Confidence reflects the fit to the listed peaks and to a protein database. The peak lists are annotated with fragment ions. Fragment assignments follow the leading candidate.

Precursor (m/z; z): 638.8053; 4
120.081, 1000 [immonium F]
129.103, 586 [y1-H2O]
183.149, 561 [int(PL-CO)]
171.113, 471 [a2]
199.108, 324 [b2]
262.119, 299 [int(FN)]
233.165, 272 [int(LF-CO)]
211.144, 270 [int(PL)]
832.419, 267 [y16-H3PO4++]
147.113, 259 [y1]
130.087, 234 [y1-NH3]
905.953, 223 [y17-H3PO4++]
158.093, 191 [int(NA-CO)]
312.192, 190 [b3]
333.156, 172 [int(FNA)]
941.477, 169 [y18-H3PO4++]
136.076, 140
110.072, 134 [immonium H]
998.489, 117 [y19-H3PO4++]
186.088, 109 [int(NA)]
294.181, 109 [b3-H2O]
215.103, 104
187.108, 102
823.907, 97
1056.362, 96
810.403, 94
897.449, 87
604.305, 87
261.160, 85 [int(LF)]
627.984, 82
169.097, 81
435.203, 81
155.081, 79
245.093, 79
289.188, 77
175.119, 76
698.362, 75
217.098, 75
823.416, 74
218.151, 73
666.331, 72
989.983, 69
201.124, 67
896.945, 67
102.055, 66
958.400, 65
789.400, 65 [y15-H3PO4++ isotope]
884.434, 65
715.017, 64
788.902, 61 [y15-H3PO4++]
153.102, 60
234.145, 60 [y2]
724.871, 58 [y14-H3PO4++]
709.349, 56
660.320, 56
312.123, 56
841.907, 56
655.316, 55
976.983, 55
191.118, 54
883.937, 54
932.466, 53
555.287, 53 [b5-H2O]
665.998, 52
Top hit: TPLFNAFSQARPDS[+79.9663]GHGRPTTSK
ID confidence: 60%
Runners-up: TPLFNAFSQARPDSGHGRPT[+79.9663]TSK (15%); TPLFNAFSQARPDSGHGRPTT[+79.9663]SK (10%); TPLFNAFS[+79.9663]QARPDSGHGRPTTSK (5%)
Protein's organism: Neurospora crassa

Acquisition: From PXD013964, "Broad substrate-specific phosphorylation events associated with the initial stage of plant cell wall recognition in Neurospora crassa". The analysed material came from Neurospora crassa. Sample details: strain: FGSC 2489; genotype: wild type; medium: Vogel's salts, pre-grown on 2% sucrose; treatment: D-glucose; dose: 2 mM; time: 2 minute; extract: IMAC phosphopeptide enrichment. The digestion used trypsin. Spectrometer: Q Exactive.